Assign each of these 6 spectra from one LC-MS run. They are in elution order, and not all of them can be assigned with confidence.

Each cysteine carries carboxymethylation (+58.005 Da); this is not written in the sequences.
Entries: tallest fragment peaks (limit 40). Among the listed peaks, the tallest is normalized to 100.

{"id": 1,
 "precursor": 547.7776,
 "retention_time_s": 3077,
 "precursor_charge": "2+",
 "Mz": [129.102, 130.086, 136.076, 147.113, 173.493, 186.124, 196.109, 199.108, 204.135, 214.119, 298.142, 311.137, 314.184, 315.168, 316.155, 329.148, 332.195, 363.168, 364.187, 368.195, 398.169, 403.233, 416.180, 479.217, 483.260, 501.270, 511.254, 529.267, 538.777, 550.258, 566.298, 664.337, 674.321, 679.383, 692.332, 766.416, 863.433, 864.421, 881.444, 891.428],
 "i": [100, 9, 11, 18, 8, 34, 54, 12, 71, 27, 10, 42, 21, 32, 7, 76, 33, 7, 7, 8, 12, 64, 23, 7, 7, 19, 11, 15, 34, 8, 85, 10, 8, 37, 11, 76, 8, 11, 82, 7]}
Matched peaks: 129.102 is y1-18, 566.298 is y5, 538.777 is parent-18^2, 332.195 is y3, 315.168 is y3-17, 314.184 is y3-18, 501.270 is a5, 147.113 is y1, 529.267 is b5, 136.076 is immonium Y, 511.254 is b5-18, 130.086 is y1-17
Shortlist:
#1 KDVDAAYANK: 0.90
Mass error: +0.2 ppm
Bond coverage: 3 of 9
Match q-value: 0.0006
Species: Homo sapiens
Precursor neutral mass: 1093.541 Da

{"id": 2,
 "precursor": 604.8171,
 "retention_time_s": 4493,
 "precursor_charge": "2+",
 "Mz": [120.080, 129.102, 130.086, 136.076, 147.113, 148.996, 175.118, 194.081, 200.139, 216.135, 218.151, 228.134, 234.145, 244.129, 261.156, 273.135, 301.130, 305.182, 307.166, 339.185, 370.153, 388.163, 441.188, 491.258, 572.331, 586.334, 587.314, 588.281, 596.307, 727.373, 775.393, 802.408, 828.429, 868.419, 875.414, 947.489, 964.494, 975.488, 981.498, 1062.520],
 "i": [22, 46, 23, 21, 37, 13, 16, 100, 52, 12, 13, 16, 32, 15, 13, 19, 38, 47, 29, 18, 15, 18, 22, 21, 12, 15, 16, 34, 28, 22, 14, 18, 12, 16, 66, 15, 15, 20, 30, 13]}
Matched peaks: 200.139 is a2, 129.102 is y1-18, 147.113 is y1, 234.145 is y2, 981.498 is y8, 596.307 is parent-17^2, 130.086 is y1-17, 120.080 is immonium F, 727.373 is b6, 491.258 is y8^2, 975.488 is b8, 228.134 is b2, 868.419 is y7, 947.489 is a8, 1062.520 is b9, 828.429 is b7, 216.135 is y2-18
Shortlist:
#1 NLLDRDTFSK: 0.99
Mass error: -0.0 ppm
Bond coverage: 6 of 9
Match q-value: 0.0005
Species: Homo sapiens
Precursor neutral mass: 1207.620 Da

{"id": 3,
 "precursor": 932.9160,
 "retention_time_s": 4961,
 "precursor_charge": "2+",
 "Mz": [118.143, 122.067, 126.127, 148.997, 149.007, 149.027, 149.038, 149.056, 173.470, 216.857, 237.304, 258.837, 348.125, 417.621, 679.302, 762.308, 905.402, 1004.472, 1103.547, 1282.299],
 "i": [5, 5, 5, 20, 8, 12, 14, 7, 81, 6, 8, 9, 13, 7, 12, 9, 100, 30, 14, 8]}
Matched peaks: 905.402 is y8, 1004.472 is y9, 1103.547 is y10, 348.125 is b3, 679.302 is y6, 762.308 is b7
Shortlist:
#1 M(ox)AEGDELVVPETSDNSR: 0.90
Mass error: +1.0 ppm
Bond coverage: 5 of 16
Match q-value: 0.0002
Species: Homo sapiens
Precursor neutral mass: 1863.817 Da

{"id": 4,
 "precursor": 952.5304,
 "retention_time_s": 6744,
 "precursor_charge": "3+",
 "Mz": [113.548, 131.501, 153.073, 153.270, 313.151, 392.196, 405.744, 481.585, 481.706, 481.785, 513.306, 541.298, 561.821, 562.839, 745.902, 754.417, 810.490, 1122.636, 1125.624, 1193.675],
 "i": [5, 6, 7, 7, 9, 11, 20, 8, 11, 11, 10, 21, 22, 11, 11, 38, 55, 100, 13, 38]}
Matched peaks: 1122.636 is y12, 810.490 is y8, 1193.675 is b13, 561.821 is y12^2, 541.298 is int(PTATGL), 405.744 is y8^2, 313.151 is int(PSGA)
Shortlist:
#1 RPASTAGLPTAGLPTATGLPSGAPPGVATIR: 0.60
Precursor neutral mass: 2854.569 Da

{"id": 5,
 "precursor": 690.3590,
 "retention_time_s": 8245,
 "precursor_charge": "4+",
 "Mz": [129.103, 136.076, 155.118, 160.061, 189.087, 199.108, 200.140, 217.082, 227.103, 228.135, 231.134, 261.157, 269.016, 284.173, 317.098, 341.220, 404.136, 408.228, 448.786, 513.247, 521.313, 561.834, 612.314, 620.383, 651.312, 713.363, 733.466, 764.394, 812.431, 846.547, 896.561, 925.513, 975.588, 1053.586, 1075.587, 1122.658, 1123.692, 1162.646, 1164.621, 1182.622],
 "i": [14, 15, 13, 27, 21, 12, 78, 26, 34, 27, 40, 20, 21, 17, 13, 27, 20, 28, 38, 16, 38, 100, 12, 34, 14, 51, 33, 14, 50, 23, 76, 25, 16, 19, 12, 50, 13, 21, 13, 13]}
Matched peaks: 200.140 is a2, 713.363 is y6, 812.431 is y7, 228.135 is b2, 341.220 is b3, 925.513 is y8, 1053.586 is y9, 284.173 is y2, 513.247 is y4, 129.103 is y1-18, 1182.622 is y10, 1164.621 is y10-18, 612.314 is y5
Shortlist:
#1 NLLLGEHDVPLTCIEQIVTVNDHK: 0.90
Mass error: +2.2 ppm
Bond coverage: 10 of 23
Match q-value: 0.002
Species: Homo sapiens
Precursor neutral mass: 2757.407 Da

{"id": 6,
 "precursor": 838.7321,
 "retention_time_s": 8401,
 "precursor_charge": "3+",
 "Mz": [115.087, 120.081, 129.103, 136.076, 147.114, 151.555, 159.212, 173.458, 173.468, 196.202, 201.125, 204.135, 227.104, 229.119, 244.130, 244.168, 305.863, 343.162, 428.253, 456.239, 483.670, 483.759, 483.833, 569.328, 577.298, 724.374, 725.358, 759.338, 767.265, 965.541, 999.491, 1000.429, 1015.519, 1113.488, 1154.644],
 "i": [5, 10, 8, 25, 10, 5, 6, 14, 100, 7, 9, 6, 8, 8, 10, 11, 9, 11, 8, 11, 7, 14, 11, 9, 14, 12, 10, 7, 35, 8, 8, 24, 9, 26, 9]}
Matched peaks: 1113.488 is y10, 136.076 is immonium Y, 577.298 is y6, 724.374 is y7, 343.162 is b3, 456.239 is b4, 120.081 is immonium F, 244.130 is y2-17, 147.114 is y1, 569.328 is b5, 201.125 is a2, 428.253 is a4, 129.103 is y1-18, 229.119 is b2
Shortlist:
#1 VENILLNDGGNYVLCDFGSATNK: 0.90
Mass error: +0.0 ppm
Bond coverage: 8 of 22
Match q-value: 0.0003
Species: Homo sapiens
Precursor neutral mass: 2513.174 Da

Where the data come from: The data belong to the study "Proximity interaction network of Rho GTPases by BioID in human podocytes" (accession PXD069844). The sample material stems from Homo sapiens. Recorded for this sample: material: immortalized podocytes, streptavidin pulldown; treatment: BioID bait Rac1; genotype: wild type. The protease used was trypsin. Measurements were performed with Orbitrap Fusion as the instrument.